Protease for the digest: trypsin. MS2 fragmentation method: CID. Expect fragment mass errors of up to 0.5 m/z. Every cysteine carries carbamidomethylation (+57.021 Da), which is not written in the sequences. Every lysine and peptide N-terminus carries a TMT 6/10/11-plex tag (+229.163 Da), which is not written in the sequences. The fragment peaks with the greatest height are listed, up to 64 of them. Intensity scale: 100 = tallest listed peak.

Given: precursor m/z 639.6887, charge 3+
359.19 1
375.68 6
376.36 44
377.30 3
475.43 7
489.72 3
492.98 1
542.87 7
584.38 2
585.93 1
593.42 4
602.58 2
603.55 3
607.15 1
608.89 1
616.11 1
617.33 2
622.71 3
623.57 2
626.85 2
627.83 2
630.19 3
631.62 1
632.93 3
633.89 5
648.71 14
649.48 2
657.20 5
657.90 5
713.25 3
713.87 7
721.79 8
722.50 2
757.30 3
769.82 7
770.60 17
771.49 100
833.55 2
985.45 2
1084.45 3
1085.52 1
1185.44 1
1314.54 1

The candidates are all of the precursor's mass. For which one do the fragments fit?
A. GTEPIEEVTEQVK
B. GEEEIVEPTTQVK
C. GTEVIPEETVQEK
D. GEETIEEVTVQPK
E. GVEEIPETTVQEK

Best fit: A
The matched b and y ions number 8 for A, 5 for B, 6 for C, 1 for D and 6 for E.

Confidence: 99%
Peak labels: y1 376.36, y1+i 377.30, y2 475.43, b8^2 542.87, b9-18^2 584.38, b9^2 593.42, y3 603.55, p-18^3 633.89, b10-18^2 648.71, b10^2 657.90, b11^2 721.79, b12^2 771.49, b8 1084.45, b8+i 1085.52